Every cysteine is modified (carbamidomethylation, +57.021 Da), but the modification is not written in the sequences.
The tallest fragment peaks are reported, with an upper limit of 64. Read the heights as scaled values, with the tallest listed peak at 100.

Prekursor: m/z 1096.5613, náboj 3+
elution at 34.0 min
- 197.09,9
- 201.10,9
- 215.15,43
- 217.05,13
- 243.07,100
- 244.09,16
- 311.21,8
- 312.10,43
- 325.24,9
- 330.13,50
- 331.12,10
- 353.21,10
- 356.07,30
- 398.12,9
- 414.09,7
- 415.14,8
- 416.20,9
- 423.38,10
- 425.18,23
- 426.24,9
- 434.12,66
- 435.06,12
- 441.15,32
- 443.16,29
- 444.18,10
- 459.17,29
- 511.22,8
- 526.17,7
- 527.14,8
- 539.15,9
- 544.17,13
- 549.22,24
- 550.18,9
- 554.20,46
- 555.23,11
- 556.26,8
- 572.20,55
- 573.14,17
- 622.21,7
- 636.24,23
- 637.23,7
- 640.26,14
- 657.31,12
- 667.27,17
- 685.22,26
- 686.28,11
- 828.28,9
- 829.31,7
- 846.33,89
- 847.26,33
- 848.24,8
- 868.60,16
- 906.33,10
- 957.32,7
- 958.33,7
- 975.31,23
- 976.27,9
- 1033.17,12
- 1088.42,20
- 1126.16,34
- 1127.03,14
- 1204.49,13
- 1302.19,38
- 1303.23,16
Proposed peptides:
  LEISELPVGVWTQNYKENVLEPLSN[Deamidated]GTEK (confidence 0.98)
Molecular formula: C147H231N35O50
Mass error: +0.4 ppm
Matched intensity: 73%
Backbone bonds with an ion: 14 of 28
Protein match: DNA topoisomerase 2 (Top2, P15348)
Location: 901-929
Protein's organism: Drosophila melanogaster
Neutral mass: 3286.662 Da
Residues the ladder does not order: L1-E2, P7-V8, G9-V10, T12-V19, P22-L23, G26-K29
Peak identities:
- 197.09,9 [?]
- 201.10,9 [?]
- 215.15,43 [a2]
- 217.05,13 [?]
- 243.07,100 [b2]
- 244.09,16 [?]
- 311.21,8 [?]
- 312.10,43 [?]
- 325.24,9 [?]
- 330.13,50 [?]
- 331.12,10 [?]
- 353.21,10 [?]
- 356.07,30 [b3]
- 398.12,9 [?]
- 414.09,7 [?]
- 415.14,8 [a4]
- 416.20,9 [y4-H2O]
- 423.38,10 [?]
- 425.18,23 [b4-H2O]
- 426.24,9 [b4-H2O iso1]
- 434.12,66 [y4]
- 435.06,12 [y4 iso1]
- 441.15,32 [b8(2+)]
- 443.16,29 [b4]
- 444.18,10 [b4 iso1]
- 459.17,29 [?]
- 511.22,8 [?]
- 526.17,7 [?]
- 527.14,8 [?]
- 539.15,9 [?]
- 544.17,13 [a5]
- 549.22,24 [y5]
- 550.18,9 [y5 iso1]
- 554.20,46 [b5-H2O]
- 555.23,11 [b5-H2O iso1]
- 556.26,8 [?]
- 572.20,55 [b5]
- 573.14,17 [b5 iso1]
- 622.21,7 [?]
- 636.24,23 [y6]
- 637.23,7 [y6 iso1]
- 640.26,14 [?]
- 657.31,12 [a6]
- 667.27,17 [b6-H2O]
- 685.22,26 [b6]
- 686.28,11 [b6 iso1]
- 828.28,9 [y8-H2O]
- 829.31,7 [?]
- 846.33,89 [y8]
- 847.26,33 [y8 iso1]
- 848.24,8 [?]
- 868.60,16 [y23(3+)]
- 906.33,10 [y24(3+)]
- 957.32,7 [y9-H2O]
- 958.33,7 [?]
- 975.31,23 [y9]
- 976.27,9 [y9 iso1]
- 1033.17,12 [y18(2+)]
- 1088.42,20 [y10]
- 1126.16,34 [y19(2+)]
- 1127.03,14 [?]
- 1204.49,13 [y21(2+)]
- 1302.19,38 [y23(2+)]
- 1303.23,16 [?]

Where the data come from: Species in the dataset: Drosophila melanogaster and Homo sapiens. The study identifies INTS13 germline variants in families with an oral-facial-digital ciliopathy and tests how they affect Integrator complex assembly. These runs are affinity pull-downs from nuclear extracts of S2 cells expressing tagged wild-type INTS13, the two patient-derived INTS13 variants, or INTS15, compared with control pull-downs, to identify co-purifying Integrator subunits. Protein cleavage by trypsin. The peptides were measured on Orbitrap Fusion. The fragment scans are low resolution (about ±0.5 m/z).